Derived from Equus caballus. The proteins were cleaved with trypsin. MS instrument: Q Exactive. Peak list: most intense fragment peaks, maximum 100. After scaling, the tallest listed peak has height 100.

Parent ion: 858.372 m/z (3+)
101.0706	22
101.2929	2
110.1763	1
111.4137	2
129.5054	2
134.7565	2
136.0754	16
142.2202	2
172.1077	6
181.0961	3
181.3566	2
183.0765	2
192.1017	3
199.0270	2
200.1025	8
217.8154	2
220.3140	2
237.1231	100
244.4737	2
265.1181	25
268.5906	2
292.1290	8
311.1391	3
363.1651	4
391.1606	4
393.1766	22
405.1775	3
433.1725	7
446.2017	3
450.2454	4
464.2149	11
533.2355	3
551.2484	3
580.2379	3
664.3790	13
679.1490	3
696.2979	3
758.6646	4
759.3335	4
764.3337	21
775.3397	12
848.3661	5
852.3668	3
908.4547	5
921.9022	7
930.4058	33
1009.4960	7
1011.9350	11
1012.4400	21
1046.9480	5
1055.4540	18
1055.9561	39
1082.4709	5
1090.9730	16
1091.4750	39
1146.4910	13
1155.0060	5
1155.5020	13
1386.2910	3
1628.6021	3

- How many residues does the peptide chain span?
  Length: 21 residues.

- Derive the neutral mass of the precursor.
  By the relation M = (m/z − 1.00728) × 3, M is 2572.094 Da.

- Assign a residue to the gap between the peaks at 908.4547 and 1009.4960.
  A gap of 101.0413 fits threonine (T), residue mass 101.0477.

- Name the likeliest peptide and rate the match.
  {"TYQASYFYCDANHTEDTIQFR": 0.99}

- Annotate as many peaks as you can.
  101.0706 Imm-Q | 136.0754 Imm-Y | 172.1077 internal-QA-28 | 200.1025 internal-QA | 237.1231 a(2) | 265.1181 b(2) | 292.1290 internal-YQ | 311.1391 internal-YF | 363.1651 internal-YQA | 393.1766 b(3) | 446.2017 b(4)-18 | 450.2454 y(3) | 464.2149 b(4) | 533.2355 b(5)-18 | 551.2484 b(5) | 664.3790 y(5) | 696.2979 b(6)-18 | 775.3397 y(13)^2 | 848.3661 y(14)-17^2 | 852.3668 p-18^3 | 908.4547 y(7) | 930.4058 y(15)^2 | 1009.4960 y(8) | 1011.9350 y(16)^2 | 1012.4400 y(16)^2 isotope | 1046.9480 y(17)-17^2 | 1055.4540 y(17)^2 | 1055.9561 y(17)^2 isotope | 1090.9730 y(18)^2 | 1091.4750 y(18)^2 isotope | 1146.4910 y(19)-17^2 | 1155.0060 y(19)^2 | 1155.5020 y(19)^2 isotope

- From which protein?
  Lipocalin/cytosolic fatty-acid binding domain-containing protein (LOC100050100, A0A9L0RPN5), residues 61 to 81.

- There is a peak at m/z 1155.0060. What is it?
  The signal at m/z 1155.0060 corresponds to y(19)^2, namely the last 19 residues (QASYFYCDANHTEDTIQFR), charge 2+.